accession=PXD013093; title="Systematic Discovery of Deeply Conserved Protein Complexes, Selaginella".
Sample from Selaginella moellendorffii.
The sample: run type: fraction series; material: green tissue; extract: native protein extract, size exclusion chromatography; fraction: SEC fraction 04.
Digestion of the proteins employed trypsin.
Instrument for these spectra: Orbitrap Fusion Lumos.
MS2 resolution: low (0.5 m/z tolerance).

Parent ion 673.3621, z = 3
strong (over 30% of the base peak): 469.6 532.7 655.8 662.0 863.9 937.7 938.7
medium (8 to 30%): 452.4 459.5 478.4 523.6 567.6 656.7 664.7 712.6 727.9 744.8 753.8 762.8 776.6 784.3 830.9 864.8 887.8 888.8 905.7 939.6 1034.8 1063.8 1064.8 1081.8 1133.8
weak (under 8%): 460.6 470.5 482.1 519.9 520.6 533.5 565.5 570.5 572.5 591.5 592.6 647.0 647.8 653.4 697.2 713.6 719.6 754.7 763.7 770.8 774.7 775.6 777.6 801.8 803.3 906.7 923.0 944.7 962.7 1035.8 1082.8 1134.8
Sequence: QPVAVIVDGTTPQFINYR - 90%
Modifications: none
Formula: C92H144N24O27
Mass error: +0.6 ppm
Matched intensity: 34%
Cleavages seen: 6 of 17
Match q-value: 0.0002
Stretches of unproven order: Q1-V5, I6-G9, P12-Q13, N16-R18
Peak identities:
ion	m/z
y3	452.4
y7(2+)	469.6
b5-17	478.4
b11-18(2+)	532.7
y4	565.5
y9(2+)	570.5
b6-17	591.5
y5	712.6
y13(2+)	762.8
b15(2+)	784.3
y7	937.7
y7 13C	938.7
b10-18	962.7
b11-18	1063.8
b11	1081.8
b11 13C	1082.8